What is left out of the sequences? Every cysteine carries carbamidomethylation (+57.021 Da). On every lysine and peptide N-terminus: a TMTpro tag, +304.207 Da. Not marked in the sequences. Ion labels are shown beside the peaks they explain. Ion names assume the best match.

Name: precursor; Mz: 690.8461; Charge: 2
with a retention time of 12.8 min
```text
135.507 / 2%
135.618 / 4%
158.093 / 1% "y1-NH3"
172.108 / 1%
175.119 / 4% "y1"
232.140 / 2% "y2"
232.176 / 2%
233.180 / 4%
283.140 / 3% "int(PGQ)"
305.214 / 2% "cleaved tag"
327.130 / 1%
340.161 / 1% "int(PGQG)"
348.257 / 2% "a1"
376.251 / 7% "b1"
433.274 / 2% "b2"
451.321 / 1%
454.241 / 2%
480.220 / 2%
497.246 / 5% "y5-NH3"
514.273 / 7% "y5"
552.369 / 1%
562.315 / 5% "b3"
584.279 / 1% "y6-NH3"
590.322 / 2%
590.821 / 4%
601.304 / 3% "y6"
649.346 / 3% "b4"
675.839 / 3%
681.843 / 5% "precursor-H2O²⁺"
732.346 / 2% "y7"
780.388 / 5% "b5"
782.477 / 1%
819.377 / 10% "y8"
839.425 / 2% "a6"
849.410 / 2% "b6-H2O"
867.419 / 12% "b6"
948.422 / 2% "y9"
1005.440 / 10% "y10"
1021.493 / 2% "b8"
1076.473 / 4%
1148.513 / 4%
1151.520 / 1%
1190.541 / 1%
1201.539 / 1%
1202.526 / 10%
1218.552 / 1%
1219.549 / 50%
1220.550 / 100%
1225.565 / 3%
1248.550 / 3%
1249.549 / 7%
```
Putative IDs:
1) AGESMSPGQGR (firm, 99%)
Molecular formula: C49[13C]7H94N16[15N]2O20S | Calculated monoisotopic mass: 1379.6788 Da | Backbone bonds with an ion: 9 of 10 | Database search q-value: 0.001 | Taxon: Mus musculus | Cleavage: one end was not made by the enzyme | Stretches of unproven order: P7-G8

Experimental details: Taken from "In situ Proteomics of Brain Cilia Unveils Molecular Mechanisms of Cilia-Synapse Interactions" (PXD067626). In terms of species, the sample is from Mus musculus. Sample conditions: extract: streptavidin-enriched biotinylated proteins; fraction: fraction 3. Protease: trypsin. These are HCD spectra.